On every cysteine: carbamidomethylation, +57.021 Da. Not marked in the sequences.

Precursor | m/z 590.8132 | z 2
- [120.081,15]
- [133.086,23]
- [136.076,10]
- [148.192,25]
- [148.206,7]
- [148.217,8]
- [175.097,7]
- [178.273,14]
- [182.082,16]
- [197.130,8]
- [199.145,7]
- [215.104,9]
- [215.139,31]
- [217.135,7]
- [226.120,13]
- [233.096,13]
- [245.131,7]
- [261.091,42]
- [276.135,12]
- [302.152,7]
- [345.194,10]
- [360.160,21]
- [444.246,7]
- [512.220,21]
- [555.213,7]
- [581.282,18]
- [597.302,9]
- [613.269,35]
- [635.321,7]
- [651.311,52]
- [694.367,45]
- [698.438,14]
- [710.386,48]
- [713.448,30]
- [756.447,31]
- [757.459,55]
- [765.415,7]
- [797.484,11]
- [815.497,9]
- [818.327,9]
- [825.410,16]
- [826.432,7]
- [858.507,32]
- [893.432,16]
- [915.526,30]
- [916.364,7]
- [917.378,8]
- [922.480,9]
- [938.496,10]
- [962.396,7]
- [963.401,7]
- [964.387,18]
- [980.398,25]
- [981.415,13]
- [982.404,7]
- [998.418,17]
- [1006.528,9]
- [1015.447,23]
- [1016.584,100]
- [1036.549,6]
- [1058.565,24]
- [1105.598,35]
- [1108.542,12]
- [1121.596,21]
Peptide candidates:
1. LEDILRTTGY | 90%
Elemental formula: C52H85N13O18
Mass error: -1.4 ppm
Matched intensity: 35%
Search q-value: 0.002
Protein match: 3'-5' RNA helicase YTHDC2 (YTHDC2, Q9H6S0)
Position in protein: 380-389
Organism: Homo sapiens
Precursor neutral mass: 1179.612 Da
Residues the ladder does not order: L1-E2, D3-I4, T8-G9
Fragment assignments: [(136.076, "Y immonium"), (182.082, "y1"), (215.139, "a2"), (581.282, "z5"), (597.302, "y5"), (694.367, "z6"), (710.386, "y6"), (756.447, "c6-H"), (757.459, "c6"), (858.507, "c7"), (922.480, "z8"), (938.496, "y8"), (1016.584, "c9")]

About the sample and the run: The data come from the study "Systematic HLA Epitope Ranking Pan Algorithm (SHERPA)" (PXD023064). Species sampled: Homo sapiens. The workflow contained no protease digestion step. Mass spectrometer Orbitrap Fusion Lumos, fragmentation EThcD.